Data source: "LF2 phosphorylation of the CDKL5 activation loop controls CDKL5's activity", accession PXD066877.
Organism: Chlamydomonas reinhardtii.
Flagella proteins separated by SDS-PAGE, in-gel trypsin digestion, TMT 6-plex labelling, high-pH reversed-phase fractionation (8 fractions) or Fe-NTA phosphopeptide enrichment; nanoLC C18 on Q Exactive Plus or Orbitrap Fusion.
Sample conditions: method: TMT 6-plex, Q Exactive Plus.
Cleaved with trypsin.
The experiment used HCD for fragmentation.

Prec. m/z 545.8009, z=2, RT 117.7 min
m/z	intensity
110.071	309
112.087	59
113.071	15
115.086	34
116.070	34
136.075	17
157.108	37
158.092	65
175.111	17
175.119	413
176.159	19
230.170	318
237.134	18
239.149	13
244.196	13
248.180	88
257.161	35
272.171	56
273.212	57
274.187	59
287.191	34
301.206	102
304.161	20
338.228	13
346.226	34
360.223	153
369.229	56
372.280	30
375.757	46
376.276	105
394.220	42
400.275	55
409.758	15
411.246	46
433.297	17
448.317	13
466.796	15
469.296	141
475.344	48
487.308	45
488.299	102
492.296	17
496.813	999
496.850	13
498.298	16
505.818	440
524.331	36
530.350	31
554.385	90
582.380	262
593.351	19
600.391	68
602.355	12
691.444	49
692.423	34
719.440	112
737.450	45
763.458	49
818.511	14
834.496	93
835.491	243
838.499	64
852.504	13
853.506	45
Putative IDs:
* [TMT6plex]-AVS[Phospho]IHVR 0.99
Calculated mass: 1089.5899 Da
Mass error: -2.4 ppm
Share of listed intensity explained: 62%
Bond coverage: 6 of 6
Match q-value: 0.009
Protein's organism: Chlamydomonas reinhardtii
Fragment annotation:
imm(H)	110.071
imm(R-NH3)	112.087
y1-H2O	157.108
y1-NH3	158.092
y1	175.119
tag ion	230.170
int. HV	237.134
y2-NH3	257.161
a1	273.212
y2	274.187
b1	301.206
b5-H3PO4(2+)	360.223
a2	372.280
y3-NH3	394.220
b2	400.275
b6-H3PO4(2+)	409.758
y3	411.246
b3-H3PO4	469.296
precursor-H3PO4(2+)	496.813
y4	524.331
b4-H3PO4	582.380
y5-H3PO4	593.351
y6-H3PO4	692.423
b5-H3PO4	719.440
b6-H3PO4	818.511